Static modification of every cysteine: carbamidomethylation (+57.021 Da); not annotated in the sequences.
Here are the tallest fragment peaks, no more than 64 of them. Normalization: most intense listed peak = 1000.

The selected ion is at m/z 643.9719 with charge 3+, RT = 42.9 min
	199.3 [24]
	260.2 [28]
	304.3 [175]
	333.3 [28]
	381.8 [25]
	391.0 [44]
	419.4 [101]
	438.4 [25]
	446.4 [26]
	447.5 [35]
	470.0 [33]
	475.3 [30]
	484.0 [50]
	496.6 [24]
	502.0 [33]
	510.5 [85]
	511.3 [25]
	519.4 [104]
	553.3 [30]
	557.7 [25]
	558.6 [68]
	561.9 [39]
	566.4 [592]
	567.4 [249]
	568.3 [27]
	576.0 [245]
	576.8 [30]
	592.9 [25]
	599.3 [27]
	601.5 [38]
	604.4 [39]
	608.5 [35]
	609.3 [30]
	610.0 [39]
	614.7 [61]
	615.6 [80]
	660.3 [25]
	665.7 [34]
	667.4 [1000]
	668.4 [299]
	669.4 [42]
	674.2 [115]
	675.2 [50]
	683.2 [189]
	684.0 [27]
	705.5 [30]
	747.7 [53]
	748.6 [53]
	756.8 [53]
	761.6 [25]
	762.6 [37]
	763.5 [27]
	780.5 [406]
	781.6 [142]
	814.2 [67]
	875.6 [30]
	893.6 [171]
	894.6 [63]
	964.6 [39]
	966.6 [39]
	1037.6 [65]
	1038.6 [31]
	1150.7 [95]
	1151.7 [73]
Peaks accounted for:
ion	m/z
y(2)	304.3
y(3)	419.4
y(4)	566.4
y(5)	667.4
y(6)	780.5
y(7)	893.6
y(8)	964.6
b(2)	260.2
b(6)	705.5
b(8)	966.6
b(8)++	484.0
b(9)	1037.6
b(9)++	519.4
b(10)	1150.7
b(10)++	576.0
b(12)++	683.2
b(14)++	814.2
y(7)-H2O	875.6
b(9)-H2O++	510.5
b(12)-H2O++	674.2
y(4) 13C	567.4
y(5) 13C	668.4
y(6) 13C	781.6
y(7) 13C	894.6
b(9) 13C	1038.6
b(10) 13C	1151.7
Leading candidate: MKNDDTNFALITFDER
Conf.: firm
Alternatives: nothing close
Modifications: none | Chemical formula: C83H128N22O29S | Calculated monoisotopic mass: 1928.8938 Da | Precursor neutral mass: 1928.894 Da

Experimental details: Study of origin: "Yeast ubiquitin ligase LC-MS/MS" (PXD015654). The material is from Saccharomyces cerevisiae. The sample: material: cells; medium: synthetic complete medium (SILAC light/heavy); time: early logarithmic phase. enzyme=trypsin. Fragment spectra were generated by CID and measured on LTQ Orbitrap Velos. Expect fragment mass errors of up to 0.5 m/z.